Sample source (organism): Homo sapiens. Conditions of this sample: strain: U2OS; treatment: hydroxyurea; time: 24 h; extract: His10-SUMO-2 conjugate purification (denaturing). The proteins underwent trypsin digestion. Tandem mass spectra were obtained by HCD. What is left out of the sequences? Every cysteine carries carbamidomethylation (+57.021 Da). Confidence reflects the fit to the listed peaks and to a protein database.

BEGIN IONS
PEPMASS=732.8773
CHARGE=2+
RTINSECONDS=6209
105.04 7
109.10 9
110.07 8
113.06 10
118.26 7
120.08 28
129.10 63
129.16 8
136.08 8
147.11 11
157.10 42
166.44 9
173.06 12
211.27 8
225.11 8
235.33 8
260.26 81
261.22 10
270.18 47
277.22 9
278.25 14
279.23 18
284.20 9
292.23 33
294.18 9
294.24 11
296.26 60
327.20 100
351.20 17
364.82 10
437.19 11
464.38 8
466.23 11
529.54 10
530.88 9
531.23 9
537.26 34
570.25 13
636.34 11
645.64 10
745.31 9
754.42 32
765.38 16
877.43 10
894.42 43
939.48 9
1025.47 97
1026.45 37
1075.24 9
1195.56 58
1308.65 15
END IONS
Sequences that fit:
* [+43.0058]-IIGIMEEVADGFK (confidence 99%)
PTMs: carbamylation on the N-terminus
Formula: C65H105N15O21S
Theoretical neutral mass: 1463.7330 Da
Precursor mass error: +4.8 ppm
Share of listed intensity explained: 55%
Bond coverage: 12 of 12
Protein match: DNA mismatch repair protein Msh6 (MSH6, P52701)
Neutral mass: 1463.740 Da
Order not fixed by the main ion series: none
Assignments: {"Imm-F": 120.08, "a1": 129.10, "y1": 147.11, "b1": 157.10, "DG internal": 173.06, "b2": 270.18, "IGI internal": 284.20, "y2": 294.18, "b3": 327.20, "y3": 351.20, "y4": 466.23, "y5": 537.26, "y6": 636.34, "y7": 765.38, "y8": 894.42, "y9": 1025.47, "y11": 1195.56, "y12": 1308.65}